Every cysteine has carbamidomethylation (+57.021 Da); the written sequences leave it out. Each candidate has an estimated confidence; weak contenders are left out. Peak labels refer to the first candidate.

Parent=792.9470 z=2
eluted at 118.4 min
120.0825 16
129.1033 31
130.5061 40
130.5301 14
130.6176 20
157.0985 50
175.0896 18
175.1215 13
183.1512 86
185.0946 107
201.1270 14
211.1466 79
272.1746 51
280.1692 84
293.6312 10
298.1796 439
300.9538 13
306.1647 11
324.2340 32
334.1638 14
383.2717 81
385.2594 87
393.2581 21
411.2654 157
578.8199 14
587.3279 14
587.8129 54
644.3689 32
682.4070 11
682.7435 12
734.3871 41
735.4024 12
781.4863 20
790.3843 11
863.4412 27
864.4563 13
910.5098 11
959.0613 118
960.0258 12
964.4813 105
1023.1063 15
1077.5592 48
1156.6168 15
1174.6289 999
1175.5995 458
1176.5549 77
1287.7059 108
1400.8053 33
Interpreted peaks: y10 (1174.6289); b3 (298.1796); b4 (411.2654); y11 (1287.7059); b2 (185.0946); y8 (964.4813); y3 (385.2594); internal PI-CO (183.1512); b3-H2O (280.1692); a4 (383.2717); internal PI (211.1466); y10++ (587.8129); y2 (272.1746); a2 (157.0985); y9 (1077.5592); y6 (734.3871); y12 (1400.8053); internal PIL (324.2340); y11++ (644.3689); y7 (863.4412); b4-H2O (393.2581); Imm-F (120.0825); y10-H2O (1156.6168); y5 (587.3279); y10-H2O++ (578.8199); y1 (175.1215)
Plausible peptides:
* SPILPITEFSDIPR 0.99
Modified residues: none | Chemical formula: C73H117N17O22 | Theoretical neutral mass: 1583.8559 Da | Cleavages seen: 11 of 13 | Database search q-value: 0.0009 | Organism: Homo sapiens | Measured neutral mass: 1583.879 Da

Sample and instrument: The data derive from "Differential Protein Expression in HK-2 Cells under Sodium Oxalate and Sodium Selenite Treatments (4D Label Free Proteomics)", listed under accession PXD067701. In terms of species, the sample is from Homo sapiens. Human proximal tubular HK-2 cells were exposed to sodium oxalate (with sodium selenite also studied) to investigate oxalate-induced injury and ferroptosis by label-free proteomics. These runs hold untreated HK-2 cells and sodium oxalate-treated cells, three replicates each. Sample details: strain: HK-2; material: cells; treatment: sodium oxalate. Digested with trypsin. Instrument: Q Exactive; fragmentation: HCD.